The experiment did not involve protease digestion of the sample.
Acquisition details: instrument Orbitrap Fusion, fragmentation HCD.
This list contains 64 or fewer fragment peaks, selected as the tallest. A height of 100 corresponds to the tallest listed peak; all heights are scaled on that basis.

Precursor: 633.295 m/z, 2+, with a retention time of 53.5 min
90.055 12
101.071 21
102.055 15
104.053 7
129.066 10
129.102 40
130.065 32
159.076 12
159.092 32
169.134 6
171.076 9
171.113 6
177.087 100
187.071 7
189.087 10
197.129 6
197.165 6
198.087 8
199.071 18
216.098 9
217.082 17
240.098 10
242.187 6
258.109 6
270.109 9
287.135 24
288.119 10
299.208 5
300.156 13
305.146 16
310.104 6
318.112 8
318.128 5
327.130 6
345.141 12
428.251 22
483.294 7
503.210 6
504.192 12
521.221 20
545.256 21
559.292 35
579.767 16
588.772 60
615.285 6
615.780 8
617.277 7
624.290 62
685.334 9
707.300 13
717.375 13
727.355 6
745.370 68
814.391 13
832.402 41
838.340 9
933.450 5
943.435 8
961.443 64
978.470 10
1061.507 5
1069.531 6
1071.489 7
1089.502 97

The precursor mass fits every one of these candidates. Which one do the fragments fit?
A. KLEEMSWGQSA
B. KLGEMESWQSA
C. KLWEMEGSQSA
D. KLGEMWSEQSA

D. b and y ions matched: 8 for A, 13 for B, 9 for C and 16 for D.

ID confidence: high
Ion assignments: 90.055 [y1], 101.071 [Imm-Q], 102.055 [Imm-E], 104.053 [Imm-M], 159.076 [y2-18], 159.092 [Imm-W], 171.113 [internal LG], 177.087 [y2], 187.071 [internal GE], 189.087 [internal SE-28], 198.087 [internal QS-18], 199.071 [internal SE-18], 216.098 [internal QS], 217.082 [internal SE], 240.098 [internal EQ-18], 242.187 [b2], 258.109 [internal EQ], 287.135 [y3-18], 288.119 [y3-17], 299.208 [b3], 300.156 [internal LGE], 305.146 [y3], 318.112 [internal GEM], 318.128 [internal MW], 327.130 [internal SEQ-18], 345.141 [internal SEQ], 428.251 [b4], 503.210 [y5-18], 504.192 [y5-17], 521.221 [y5], 545.256 [b9^2], 559.292 [b5], 579.767 [b10-18^2], 588.772 [b10^2], 624.290 [parent-18^2], 707.300 [y6], 717.375 [a6], 727.355 [b6-18], 745.370 [b6], 814.391 [b7-18], 832.402 [b7], 838.340 [y7], 933.450 [a8], 943.435 [b8-18], 961.443 [b8], 1061.507 [a9], 1071.489 [b9-18], 1089.502 [b9]